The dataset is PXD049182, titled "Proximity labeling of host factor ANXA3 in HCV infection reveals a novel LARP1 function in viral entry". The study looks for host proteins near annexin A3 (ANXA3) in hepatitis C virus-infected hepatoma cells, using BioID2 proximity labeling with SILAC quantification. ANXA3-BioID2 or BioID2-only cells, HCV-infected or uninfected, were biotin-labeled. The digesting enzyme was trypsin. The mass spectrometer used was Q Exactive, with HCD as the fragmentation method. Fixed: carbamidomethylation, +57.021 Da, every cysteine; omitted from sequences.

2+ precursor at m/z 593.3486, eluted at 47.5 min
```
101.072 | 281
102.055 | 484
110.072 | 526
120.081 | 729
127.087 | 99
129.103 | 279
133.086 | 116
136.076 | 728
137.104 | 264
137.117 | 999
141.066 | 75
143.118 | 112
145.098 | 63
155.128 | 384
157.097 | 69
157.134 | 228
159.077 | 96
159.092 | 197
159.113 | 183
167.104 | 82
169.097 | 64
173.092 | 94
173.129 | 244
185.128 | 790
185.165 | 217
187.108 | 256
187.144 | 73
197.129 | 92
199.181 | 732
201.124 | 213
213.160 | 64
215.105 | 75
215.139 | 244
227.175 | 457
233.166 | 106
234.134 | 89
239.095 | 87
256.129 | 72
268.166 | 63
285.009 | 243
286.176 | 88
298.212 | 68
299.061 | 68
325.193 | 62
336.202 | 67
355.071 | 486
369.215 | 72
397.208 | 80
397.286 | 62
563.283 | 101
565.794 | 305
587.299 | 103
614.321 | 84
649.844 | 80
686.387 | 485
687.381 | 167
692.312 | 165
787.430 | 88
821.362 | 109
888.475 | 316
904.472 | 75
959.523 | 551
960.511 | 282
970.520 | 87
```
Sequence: ILATTPSAVFR[+10.0083], probability 99%
Elemental formula: C48[13C]6H90N10[15N]4O15; Error: +2.8 ppm; Explained intensity: 31%; From protein: Aladin (AAAS, Q9NRG9); Location: 302-312
Peak assignments:
```
101.072 | 281 [none]
102.055 | 484 [none]
110.072 | 526 [none]
120.081 | 729 [F immonium]
127.087 | 99 [none]
129.103 | 279 [none]
133.086 | 116 [none]
136.076 | 728 [none]
137.104 | 264 [none]
137.117 | 999 [none]
141.066 | 75 [none]
143.118 | 112 [none]
145.098 | 63 [none]
155.128 | 384 [none]
157.097 | 69 [none]
157.134 | 228 [none]
159.077 | 96 [none]
159.092 | 197 [none]
159.113 | 183 [none]
167.104 | 82 [none]
169.097 | 64 [none]
173.092 | 94 [none]
173.129 | 244 [none]
185.128 | 790 [y1+]
185.165 | 217 [none]
187.108 | 256 [none]
187.144 | 73 [none]
197.129 | 92 [none]
199.181 | 732 [a2+]
201.124 | 213 [none]
213.160 | 64 [none]
215.105 | 75 [none]
215.139 | 244 [none]
227.175 | 457 [b2+]
233.166 | 106 [none]
234.134 | 89 [none]
239.095 | 87 [none]
256.129 | 72 [internal PSA]
268.166 | 63 [internal LAT-H2O]
285.009 | 243 [none]
286.176 | 88 [internal LAT]
298.212 | 68 [b3+]
299.061 | 68 [none]
325.193 | 62 [none]
336.202 | 67 [none]
355.071 | 486 [none]
369.215 | 72 [none]
397.208 | 80 [none]
397.286 | 62 [none]
563.283 | 101 [none]
565.794 | 305 [none]
587.299 | 103 [none]
614.321 | 84 [none]
649.844 | 80 [none]
686.387 | 485 [y6+]
687.381 | 167 [none]
692.312 | 165 [none]
787.430 | 88 [y7+]
821.362 | 109 [none]
888.475 | 316 [y8+]
904.472 | 75 [none]
959.523 | 551 [y9+]
960.511 | 282 [none]
970.520 | 87 [none]
```